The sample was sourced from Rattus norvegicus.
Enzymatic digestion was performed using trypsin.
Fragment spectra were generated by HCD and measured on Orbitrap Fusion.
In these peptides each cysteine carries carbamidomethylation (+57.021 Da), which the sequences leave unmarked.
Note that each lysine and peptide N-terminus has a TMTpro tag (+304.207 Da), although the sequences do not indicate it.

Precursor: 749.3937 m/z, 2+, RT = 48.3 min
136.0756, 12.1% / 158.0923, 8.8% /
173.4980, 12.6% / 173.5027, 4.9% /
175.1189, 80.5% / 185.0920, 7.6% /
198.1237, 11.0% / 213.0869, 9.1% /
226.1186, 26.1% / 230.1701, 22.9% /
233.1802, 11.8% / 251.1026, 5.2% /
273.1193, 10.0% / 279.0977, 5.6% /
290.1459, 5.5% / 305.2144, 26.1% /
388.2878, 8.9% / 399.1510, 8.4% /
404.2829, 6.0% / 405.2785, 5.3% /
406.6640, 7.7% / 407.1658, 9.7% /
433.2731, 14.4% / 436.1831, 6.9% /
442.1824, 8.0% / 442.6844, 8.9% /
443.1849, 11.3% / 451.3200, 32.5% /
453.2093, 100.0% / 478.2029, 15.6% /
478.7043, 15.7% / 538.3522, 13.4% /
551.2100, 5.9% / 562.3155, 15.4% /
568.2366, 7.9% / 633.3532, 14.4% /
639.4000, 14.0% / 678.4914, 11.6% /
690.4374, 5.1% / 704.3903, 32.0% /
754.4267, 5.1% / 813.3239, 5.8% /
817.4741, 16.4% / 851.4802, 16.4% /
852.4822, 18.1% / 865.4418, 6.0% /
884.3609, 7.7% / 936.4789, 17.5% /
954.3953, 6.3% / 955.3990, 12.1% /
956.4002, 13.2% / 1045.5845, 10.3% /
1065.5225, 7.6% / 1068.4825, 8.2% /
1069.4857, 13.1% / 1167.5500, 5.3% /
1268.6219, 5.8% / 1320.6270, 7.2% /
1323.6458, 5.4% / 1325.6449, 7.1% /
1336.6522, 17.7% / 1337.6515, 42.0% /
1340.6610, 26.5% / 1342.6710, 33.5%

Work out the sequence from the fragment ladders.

From precursor m/z 749.3937 and charge 2+, the neutral mass comes to 1496.773 Da.

y series from the C-terminal end, starting value H2O + H+ (19.018):
y1 175.1189: +156.1011 = R
y2 290.1459: +115.0270 = D
y3 453.2093: +163.0634 = Y
y4 568.2366: +115.0273 = D
y? 865.4418: +297.2052 = residues not identified by this step
y? 936.4789: +71.0371 = A
y? 1065.5225: +129.0436 = E
Remainder from the last y ion to MH+: 432.26 = Q with the terminal +304.21

From the N-terminus, the b series, with one proton (1.007) as its origin:
b1 433.2731: +432.2658 = Q with the terminal +304.21
b2 562.3155: +129.0424 = E
b3 633.3532: +71.0377 = A
b4 704.3903: +71.0371 = A
b5 817.4741: +113.0838 = L/I
b7 1045.5845: +228.1104 = a gap that may be D + L/I, or E + V, or M + P (this step gives no order)
From: last b ion; to: whole peptide (MH+ - H2O); difference: 434.19 = residues not identified by this step

Given the precursor mass, the b ion at 817.4741 and the y ion at 568.2366 break bonds that are 113.08 apart: L/I

The peptide QEAAILDYDR is the match, with a theoretical mass of 1496.780 Da. The steps do not tell L from I, so the letters chosen there are not shown by the ladders.

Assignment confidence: confident
Marked peaks:
453.2093 y3
175.1189 y1
704.3903 b4
305.2144 cleaved tag
936.4789 y8
817.4741 b5
562.3155 b2
633.3532 b3
433.2731 b1
136.0756 Y immonium
1045.5845 b7
273.1193 y2-NH3
158.0923 y1-NH3
568.2366 y4
1065.5225 y9
436.1831 y3-NH3
865.4418 y7
551.2100 y4-NH3
290.1459 y2
405.2785 a1